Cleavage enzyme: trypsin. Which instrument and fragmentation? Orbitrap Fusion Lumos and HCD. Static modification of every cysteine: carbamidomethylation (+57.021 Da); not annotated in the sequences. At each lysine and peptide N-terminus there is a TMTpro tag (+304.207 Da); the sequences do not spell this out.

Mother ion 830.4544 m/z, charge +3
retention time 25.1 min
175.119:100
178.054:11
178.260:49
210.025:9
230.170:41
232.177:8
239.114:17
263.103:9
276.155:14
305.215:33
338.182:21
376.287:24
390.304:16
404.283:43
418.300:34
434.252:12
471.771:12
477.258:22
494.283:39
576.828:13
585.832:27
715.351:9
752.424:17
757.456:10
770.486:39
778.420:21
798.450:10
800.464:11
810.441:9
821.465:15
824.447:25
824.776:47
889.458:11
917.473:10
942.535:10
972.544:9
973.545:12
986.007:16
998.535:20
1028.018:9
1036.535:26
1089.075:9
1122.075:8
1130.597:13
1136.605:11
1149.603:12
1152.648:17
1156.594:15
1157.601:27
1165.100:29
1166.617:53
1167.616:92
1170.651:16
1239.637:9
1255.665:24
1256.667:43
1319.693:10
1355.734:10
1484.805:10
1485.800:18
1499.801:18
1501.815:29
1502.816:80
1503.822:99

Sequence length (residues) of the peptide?
The peptide is 15 residues long.

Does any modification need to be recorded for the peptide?
Nope.

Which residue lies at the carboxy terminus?
R = arginine.

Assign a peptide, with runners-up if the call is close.
ITHTGQVYDEKDYRR (very strong, 99%)

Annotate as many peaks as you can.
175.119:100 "y1"
178.054:11 "unassigned"
178.260:49 "unassigned"
210.025:9 "unassigned"
230.170:41 "unassigned"
232.177:8 "unassigned"
239.114:17 "unassigned"
263.103:9 "unassigned"
276.155:14 "unassigned"
305.215:33 "tag ion"
338.182:21 "unassigned"
376.287:24 "unassigned"
390.304:16 "a1"
404.283:43 "unassigned"
418.300:34 "b1"
434.252:12 "unassigned"
471.771:12 "b6^2"
477.258:22 "y3-17"
494.283:39 "y3"
576.828:13 "y6-18^2"
585.832:27 "y6^2"
715.351:9 "unassigned"
752.424:17 "unassigned"
757.456:10 "b4"
770.486:39 "unassigned"
778.420:21 "unassigned"
798.450:10 "unassigned"
800.464:11 "unassigned"
810.441:9 "unassigned"
821.465:15 "unassigned"
824.447:25 "parent-18^3"
824.776:47 "parent-17^3"
889.458:11 "unassigned"
917.473:10 "y12^2"
942.535:10 "b6"
972.544:9 "unassigned"
973.545:12 "unassigned"
986.007:16 "y13^2"
998.535:20 "b12^2"
1028.018:9 "y14-17^2"
1036.535:26 "y14^2"
1089.075:9 "unassigned"
1122.075:8 "unassigned"
1130.597:13 "unassigned"
1136.605:11 "unassigned"
1149.603:12 "b14-17^2"
1152.648:17 "y6-18"
1156.594:15 "unassigned"
1157.601:27 "unassigned"
1165.100:29 "unassigned"
1166.617:53 "unassigned"
1167.616:92 "unassigned"
1170.651:16 "y6"
1239.637:9 "unassigned"
1255.665:24 "unassigned"
1256.667:43 "unassigned"
1319.693:10 "b9"
1355.734:10 "unassigned"
1484.805:10 "unassigned"
1485.800:18 "unassigned"
1499.801:18 "unassigned"
1501.815:29 "unassigned"
1502.816:80 "unassigned"
1503.822:99 "unassigned"

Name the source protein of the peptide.
NADH dehydrogenase [ubiquinone] iron-sulfur protein 6, mitochondrial (Ndufs6, P52503), residues 31 to 45.

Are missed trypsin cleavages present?
Uncut after K11 and R14; total 2.

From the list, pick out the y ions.
y1, y3, y6, y12, y13 and y14.